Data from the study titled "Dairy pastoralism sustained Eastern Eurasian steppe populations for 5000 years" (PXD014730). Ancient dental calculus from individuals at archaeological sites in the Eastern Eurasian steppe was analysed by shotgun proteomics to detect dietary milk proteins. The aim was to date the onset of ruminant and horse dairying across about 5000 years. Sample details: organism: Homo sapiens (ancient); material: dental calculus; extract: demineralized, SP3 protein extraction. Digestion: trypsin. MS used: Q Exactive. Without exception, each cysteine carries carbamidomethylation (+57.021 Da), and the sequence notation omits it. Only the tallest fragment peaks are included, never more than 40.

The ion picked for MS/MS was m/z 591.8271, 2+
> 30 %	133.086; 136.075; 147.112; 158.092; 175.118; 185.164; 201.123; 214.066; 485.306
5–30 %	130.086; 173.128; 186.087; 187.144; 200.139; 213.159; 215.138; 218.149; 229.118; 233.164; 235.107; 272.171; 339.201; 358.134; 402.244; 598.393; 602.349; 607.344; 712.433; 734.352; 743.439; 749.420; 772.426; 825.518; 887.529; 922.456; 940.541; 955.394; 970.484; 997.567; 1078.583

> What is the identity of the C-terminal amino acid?
K, lysine.

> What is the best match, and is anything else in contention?
NAGDLNIPGLAK (prob. 0.99)

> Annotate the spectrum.
485.31  y5
158.09  a2
147.11  y1
201.12  y2-NH3
186.09  b2
130.09  y1-NH3
997.57  y10
218.15  y2
339.20  internal PGLA
200.14  y2-H2O
598.39  y6
712.43  y7
940.54  y9
358.13  b4
825.52  y8